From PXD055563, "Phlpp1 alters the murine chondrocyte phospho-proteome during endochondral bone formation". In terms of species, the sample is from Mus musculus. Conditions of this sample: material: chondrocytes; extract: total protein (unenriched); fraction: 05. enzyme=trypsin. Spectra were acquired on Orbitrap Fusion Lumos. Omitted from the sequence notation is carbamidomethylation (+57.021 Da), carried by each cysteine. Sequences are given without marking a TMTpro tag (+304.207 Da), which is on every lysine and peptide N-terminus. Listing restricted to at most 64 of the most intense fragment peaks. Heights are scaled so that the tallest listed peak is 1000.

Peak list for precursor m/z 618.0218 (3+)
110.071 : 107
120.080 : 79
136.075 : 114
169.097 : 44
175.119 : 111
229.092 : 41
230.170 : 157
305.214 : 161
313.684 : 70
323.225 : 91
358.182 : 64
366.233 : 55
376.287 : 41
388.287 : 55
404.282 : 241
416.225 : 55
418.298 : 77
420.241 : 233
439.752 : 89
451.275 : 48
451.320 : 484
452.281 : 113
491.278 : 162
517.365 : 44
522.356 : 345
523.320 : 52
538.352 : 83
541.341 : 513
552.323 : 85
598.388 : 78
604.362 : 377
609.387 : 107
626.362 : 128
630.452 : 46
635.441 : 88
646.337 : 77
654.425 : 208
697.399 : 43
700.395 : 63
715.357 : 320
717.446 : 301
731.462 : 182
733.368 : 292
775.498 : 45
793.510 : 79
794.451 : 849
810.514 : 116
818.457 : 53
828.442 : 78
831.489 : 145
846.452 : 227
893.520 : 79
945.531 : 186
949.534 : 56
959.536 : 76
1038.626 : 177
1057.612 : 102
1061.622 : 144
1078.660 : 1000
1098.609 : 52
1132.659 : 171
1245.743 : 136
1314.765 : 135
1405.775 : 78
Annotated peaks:
mz,ion
175.12,y1
305.21,cleaved tag
313.68,y6^2
416.23,y4
420.24,b1
626.36,y6
646.34,b3
697.40,y7
715.36,b4-H2O
733.37,b4
794.45,y8
818.46,a5
828.44,b5-H2O
846.45,b5
893.52,y9
959.54,b6
Assignment: DPESLLVPAPLSGPR, near certain, 99%
Modifications: only the fixed ones | Molecular formula: C77[13C]7H139N19[15N]2O25 | Error: +0.5 ppm | Share of listed intensity explained: 28% | Bonds covered: 10 of 14 | Protein: Nonsense-mediated mRNA decay factor SMG8 (Smg8, Q8VE18) | Location: 363-377 | Neutral mass: 1851.044 Da | Order not fixed by the main ion series: P2-E3, P10-L11, S12-P14
Probably mixed in: ADLINNLGTIAK, 3+, precursor 617.71. Ions: y1 451.32, b2 491.28, y2 522.36, b3 604.36, y3 635.44, b4 717.45, y5 793.51, b5 831.49, b6 945.53